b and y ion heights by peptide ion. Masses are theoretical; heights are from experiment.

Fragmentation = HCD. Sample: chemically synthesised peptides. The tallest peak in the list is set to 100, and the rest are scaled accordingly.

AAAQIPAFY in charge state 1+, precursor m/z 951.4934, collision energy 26
214.119 = 2 (b3)
329.150 = 16 (y2)
342.177 = 35 (b4)
400.187 = 2 (y3)
455.261 = 33 (b5)
497.239 = 100 (y4)
552.314 = 2 (b6)
610.324 = 9 (y5)
623.351 = 5 (b7)
770.420 = 8 (b8)

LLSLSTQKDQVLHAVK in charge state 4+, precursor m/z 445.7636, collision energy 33
147.113 = 29 (y1)
227.175 = 30 (b2)
227.642 = 5 (y4²⁺)
246.181 = 23 (y2)
284.184 = 3 (y5²⁺)
314.207 = 4 (b3)
317.218 = 34 (y3)
333.719 = 1 (y6²⁺)
389.228 = 3 (y10³⁺)
422.910 = 2 (y11³⁺)
436.266 = 3 (b8²⁺)
451.921 = 6 (y12³⁺)
454.277 = 37 (y4)
489.616 = 4 (y13³⁺)
518.626 = 2 (y14³⁺)
567.361 = 29 (y5)
583.338 = 11 (y10²⁺)
607.343 = 3 (b11²⁺)
633.862 = 25 (y11²⁺)
666.430 = 12 (y6)
677.378 = 100 (y12²⁺)
733.920 = 13 (y13²⁺)
777.436 = 24 (y14²⁺)
794.488 = 10 (y7)
909.515 = 25 (y8)
1037.610 = 16 (y9)
1165.669 = 3 (y10)

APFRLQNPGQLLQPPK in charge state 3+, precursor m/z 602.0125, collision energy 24
147.113 = 3 (y1)
169.097 = 5 (b2)
244.166 = 6 (y2)
291.684 = 1 (y5²⁺)
341.218 = 78 (y3)
348.226 = 4 (y6²⁺)
357.208 = 7 (b6²⁺)
412.255 = 4 (y7²⁺)
414.230 = 29 (b7²⁺)
462.756 = 9 (b8²⁺)
469.277 = 12 (y4)
472.267 = 3 (b4)
489.293 = 100 (y9²⁺)
491.267 = 31 (b9²⁺)
546.314 = 11 (y10²⁺)
555.296 = 54 (b10²⁺)
582.361 = 39 (y5)
585.351 = 3 (b5)
610.343 = 2 (y11²⁺)
611.838 = 39 (b11²⁺)
668.380 = 14 (b12²⁺)
695.445 = 46 (y6)
713.409 = 16 (b6)
732.410 = 28 (b13²⁺)
744.936 = 3 (y13²⁺)
780.936 = 2 (b14²⁺)
818.470 = 21 (y14²⁺)
823.504 = 26 (y7)
827.452 = 61 (b7)
829.462 = 2 (b15²⁺)
866.996 = 6 (y15²⁺)
880.525 = 15 (y8)
977.578 = 22 (y9)
981.526 = 7 (b9)
1091.621 = 3 (y10)
1109.585 = 6 (b10)

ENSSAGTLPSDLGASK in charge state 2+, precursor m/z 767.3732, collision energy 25
147.113 = 1 (y1)
234.145 = 4 (y2)
244.093 = 6 (b2)
305.182 = 1 (y3)
331.125 = 4 (b3)
362.203 = 7 (y4)
418.157 = 3 (b4)
475.287 = 5 (y5)
489.194 = 5 (b5)
546.215 = 2 (b6)
590.314 = 2 (y6)
645.830 = 2 (y14²⁺)
647.263 = 4 (b7)
677.346 = 2 (y7)
760.347 = 9 (b8)
774.399 = 100 (y8)
887.483 = 27 (y9)
988.531 = 12 (y10)
1045.552 = 43 (y11)
1116.589 = 15 (y12)
1172.543 = 1 (b12)
1203.622 = 8 (y13)
1290.654 = 6 (y14)

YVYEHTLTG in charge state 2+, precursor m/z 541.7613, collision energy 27
177.087 = 35 (y2)
263.139 = 47 (b2)
397.179 = 5 (b6²⁺)
504.245 = 7 (b8²⁺)
528.278 = 14 (y5)
657.320 = 8 (y6)
692.304 = 4 (b5)
793.352 = 14 (b6)
820.384 = 100 (y7)
906.436 = 19 (b7)
919.452 = 16 (y8)

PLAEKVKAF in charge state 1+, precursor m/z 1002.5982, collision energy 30
211.144 = 15 (b2)
282.181 = 21 (b3)
365.218 = 11 (y3)
411.224 = 49 (b4)
464.287 = 3 (y4)
539.319 = 80 (b5)
592.382 = 14 (y5)
638.387 = 100 (b6)
721.424 = 7 (y6)
766.482 = 37 (b7)
792.461 = 6 (y7)
837.519 = 57 (b8)